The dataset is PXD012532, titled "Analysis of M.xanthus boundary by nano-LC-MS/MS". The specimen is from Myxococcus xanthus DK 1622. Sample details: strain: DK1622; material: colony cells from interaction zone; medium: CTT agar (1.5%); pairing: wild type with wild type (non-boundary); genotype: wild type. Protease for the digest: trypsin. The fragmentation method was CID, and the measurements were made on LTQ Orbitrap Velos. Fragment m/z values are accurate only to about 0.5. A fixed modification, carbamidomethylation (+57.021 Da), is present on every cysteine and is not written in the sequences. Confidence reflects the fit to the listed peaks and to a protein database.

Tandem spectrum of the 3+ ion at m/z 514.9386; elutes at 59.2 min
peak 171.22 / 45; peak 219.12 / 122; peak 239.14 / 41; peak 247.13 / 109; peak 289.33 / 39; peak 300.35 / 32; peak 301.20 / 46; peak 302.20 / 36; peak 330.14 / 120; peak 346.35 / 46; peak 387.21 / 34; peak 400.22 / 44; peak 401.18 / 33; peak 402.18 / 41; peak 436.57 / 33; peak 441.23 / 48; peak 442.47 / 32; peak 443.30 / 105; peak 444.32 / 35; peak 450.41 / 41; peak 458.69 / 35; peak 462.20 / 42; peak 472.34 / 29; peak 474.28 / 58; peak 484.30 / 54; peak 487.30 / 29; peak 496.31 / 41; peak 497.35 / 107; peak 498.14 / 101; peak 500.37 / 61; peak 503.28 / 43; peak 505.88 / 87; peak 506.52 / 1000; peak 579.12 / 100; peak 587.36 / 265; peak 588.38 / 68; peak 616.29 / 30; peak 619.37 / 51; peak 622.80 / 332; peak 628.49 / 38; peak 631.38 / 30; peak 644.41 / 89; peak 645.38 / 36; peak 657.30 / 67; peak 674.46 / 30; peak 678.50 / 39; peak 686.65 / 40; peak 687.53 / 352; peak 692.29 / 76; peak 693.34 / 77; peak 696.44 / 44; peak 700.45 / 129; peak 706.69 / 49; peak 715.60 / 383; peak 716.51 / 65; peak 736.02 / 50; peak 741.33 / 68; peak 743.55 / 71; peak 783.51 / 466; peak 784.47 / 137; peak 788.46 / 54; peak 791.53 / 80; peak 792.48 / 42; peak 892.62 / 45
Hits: {"LGESIYHVGLQGNR": "confident, 99%"}
Modified residues: none
Chemical formula: C67H107N21O21
Monoisotopic mass: 1541.7950 Da
Mass error: -0.7 ppm
Intensity explained: 27%
Bond coverage: 11 of 13
Protein match: Acyl-CoA dehydrogenase (MXAN_0422, Q1DF80)
Order not shown by the fragments: Y6-H7, N13-R14
Peak labels:
715.60  y13^2+
622.80  y11^2+
587.36  y5
579.12  y10^2+
644.41  y6
743.55  y7
588.38  y5 M+1
500.37  b5
474.28  y4
346.35  y3
171.22  b2
450.41  b8^2+
289.33  y2
387.21  b4
300.35  b3